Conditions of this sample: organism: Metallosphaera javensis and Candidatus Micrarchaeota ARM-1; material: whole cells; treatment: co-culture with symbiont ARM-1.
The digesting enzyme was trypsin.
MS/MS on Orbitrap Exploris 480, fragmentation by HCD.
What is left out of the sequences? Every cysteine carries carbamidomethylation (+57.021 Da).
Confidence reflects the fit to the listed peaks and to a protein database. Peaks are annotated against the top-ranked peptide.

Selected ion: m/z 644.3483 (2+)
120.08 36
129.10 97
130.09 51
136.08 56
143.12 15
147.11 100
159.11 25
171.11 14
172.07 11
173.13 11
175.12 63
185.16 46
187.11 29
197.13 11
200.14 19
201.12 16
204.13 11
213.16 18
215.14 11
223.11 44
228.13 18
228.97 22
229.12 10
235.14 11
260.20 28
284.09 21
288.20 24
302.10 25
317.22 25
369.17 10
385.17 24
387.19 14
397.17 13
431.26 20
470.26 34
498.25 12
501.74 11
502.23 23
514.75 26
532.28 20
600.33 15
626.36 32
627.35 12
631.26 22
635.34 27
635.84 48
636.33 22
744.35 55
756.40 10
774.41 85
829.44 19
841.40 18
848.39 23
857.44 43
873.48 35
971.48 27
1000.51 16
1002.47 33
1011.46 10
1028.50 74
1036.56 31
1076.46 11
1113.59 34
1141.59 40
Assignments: 129.10 = y1-H2O; 130.09 = y1-NH3; 147.11 = y1; 260.20 = y2; 317.22 = y3; 387.19 = b3; 431.26 = y4; 470.26 = internal ELLN; 502.23 = b4; 514.75 = b9^2+; 631.26 = b5; 635.34 = p-H2O^2+; 635.84 = p-NH3^2+; 744.35 = b6; 829.44 = a7; 857.44 = b7; 971.48 = b8; 1000.51 = a9; 1028.50 = b9; 1113.59 = y10-H2O; 1141.59 = b10
Sequence: RTEDELLNGLK
Estimated probability: 0.99
Modifications: none; Theoretical neutral mass: 1286.6830 Da; Precursor mass error: -0.8 ppm; Intensity explained: 45%; Cleavages seen: 8 of 10; Precursor neutral mass: 1286.682 Da